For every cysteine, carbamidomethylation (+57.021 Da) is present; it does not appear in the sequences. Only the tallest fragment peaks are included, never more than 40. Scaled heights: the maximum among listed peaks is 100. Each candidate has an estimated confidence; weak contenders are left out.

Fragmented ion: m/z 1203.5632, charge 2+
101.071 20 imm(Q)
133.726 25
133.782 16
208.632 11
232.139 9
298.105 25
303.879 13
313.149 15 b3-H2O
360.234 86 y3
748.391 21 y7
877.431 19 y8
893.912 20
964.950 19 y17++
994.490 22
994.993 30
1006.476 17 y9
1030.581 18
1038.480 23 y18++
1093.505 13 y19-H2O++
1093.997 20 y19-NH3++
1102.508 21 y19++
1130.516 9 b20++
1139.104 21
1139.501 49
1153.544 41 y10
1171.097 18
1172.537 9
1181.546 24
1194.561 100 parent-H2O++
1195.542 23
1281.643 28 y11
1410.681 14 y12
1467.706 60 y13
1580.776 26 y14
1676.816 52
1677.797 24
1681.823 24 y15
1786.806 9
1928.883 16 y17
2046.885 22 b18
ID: TTQFSCTLGEKFEETTADGRK
Confidence in the match: 99%
Chemical formula: C101H160N28O38S
Calculated mass: 2405.1169 Da
Error: -2.1 ppm
Explained intensity: 59%
From protein: Fatty acid-binding protein 5 (FABP5, Q01469)
Location: 62-82
Species: Homo sapiens
Observed mass: 2405.112 Da

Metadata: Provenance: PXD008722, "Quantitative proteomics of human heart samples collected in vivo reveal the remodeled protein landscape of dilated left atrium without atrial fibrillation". Source species: Homo sapiens. Recorded for this sample: material: right atrium biopsy; clinical group: mitral valve regurgitation; fraction: 8. Proteolysis: trypsin. The measurements used Q Exactive as the mass spectrometer and HCD for fragmentation.